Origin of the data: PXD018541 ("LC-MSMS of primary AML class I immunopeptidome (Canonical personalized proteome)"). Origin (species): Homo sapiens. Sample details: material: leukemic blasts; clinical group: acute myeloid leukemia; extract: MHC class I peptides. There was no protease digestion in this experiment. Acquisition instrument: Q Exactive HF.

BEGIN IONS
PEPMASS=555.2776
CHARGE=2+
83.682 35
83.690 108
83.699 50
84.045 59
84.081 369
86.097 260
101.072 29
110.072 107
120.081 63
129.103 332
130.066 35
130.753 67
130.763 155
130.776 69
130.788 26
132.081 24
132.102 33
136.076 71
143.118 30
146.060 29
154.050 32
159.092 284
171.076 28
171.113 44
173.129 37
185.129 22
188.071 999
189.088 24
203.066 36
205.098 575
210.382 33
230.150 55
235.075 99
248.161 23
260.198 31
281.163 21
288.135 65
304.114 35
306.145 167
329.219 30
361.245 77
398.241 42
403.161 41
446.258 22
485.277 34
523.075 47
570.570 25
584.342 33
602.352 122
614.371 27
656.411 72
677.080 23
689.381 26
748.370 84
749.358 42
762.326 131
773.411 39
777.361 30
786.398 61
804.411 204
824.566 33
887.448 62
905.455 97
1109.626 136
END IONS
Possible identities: {"KSLSSVSDTW": 0.99}
Mods: none; Formula: C48H76N12O18; Monoisotopic mass: 1108.5401 Da; Error: +0.5 ppm; Matched intensity: 41%; Backbone bonds with an ion: 5 of 9; Protein match: Microtubule-actin cross-linking factor 1, isoforms 1/2/3/4/5 (MACF1, Q9UPN3); Residues: 3458-3467; Organism: Homo sapiens; Neutral mass: 1108.541 Da
Annotation: 84.08 imm K-17; 86.10 imm L/I; 159.09 imm W; 205.10 y1; 288.14 y2-18; 304.11 internal SDT; 306.15 y2; 329.22 b3; 398.24 b4-18; 403.16 y3-18; 485.28 b5-18; 584.34 b6-18; 602.35 b6; 689.38 b7; 786.40 b8-18; 804.41 b8; 887.45 b9-18; 905.46 b9